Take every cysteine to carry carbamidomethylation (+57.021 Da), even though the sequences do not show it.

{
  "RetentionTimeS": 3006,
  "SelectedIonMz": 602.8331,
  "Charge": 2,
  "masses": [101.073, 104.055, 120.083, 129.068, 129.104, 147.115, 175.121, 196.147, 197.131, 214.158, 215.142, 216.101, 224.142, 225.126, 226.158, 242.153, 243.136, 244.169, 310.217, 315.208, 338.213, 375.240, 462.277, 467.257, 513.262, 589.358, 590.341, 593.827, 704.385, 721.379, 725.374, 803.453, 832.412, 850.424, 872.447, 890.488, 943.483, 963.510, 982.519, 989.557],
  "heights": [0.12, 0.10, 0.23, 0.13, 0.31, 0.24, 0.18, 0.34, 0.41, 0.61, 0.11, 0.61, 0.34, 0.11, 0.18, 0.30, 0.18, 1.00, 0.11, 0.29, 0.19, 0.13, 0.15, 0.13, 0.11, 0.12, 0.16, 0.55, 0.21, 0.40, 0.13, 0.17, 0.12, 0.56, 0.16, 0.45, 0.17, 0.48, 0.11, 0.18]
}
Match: QLIEMQFAPK, 99%
Modified residues: none; Chemical formula: C55H89N13O15S; Calculated monoisotopic mass: 1203.6322 Da; Precursor mass error: +16.1 ppm; Cleavages seen: 8 of 9; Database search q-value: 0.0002; Protein: GTP diphosphokinase (RAK27_05020, A0AAW9JR63); Residues: 501-510; Organism: Carnobacterium maltaromaticum; Precursor neutral mass: 1203.652 Da
Marked peaks: 147.115 = y1, 244.169 = y2, 315.208 = y3, 462.277 = y4, 590.341 = y5, 721.379 = y6, 850.424 = y7, 963.510 = y8, 242.153 = b2, 129.104 = y1-H2O, 226.158 = y2-H2O, 832.412 = y7-H2O, 224.142 = b2-H2O, 225.126 = b2-NH3, 338.213 = b3-NH3, 467.257 = b4-NH3, 725.374 = b6-H2O, 872.447 = b7-H2O, 943.483 = b8-H2O, 101.073 = a1, 214.158 = a2, 593.827 = precursor-H2O(2+), 215.142 = internal-IE-CO, 243.136 = internal-IE, 104.055 = imm. M, 120.083 = imm. F

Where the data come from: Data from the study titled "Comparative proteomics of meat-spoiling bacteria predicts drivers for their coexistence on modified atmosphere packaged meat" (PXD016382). Recorded for this sample: material: bacterial cells; medium: meat simulation medium; time: exponential growth phase. The peptides result from digestion with trypsin. Fragmentation by HCD; spectra measured on Q Exactive HF-X.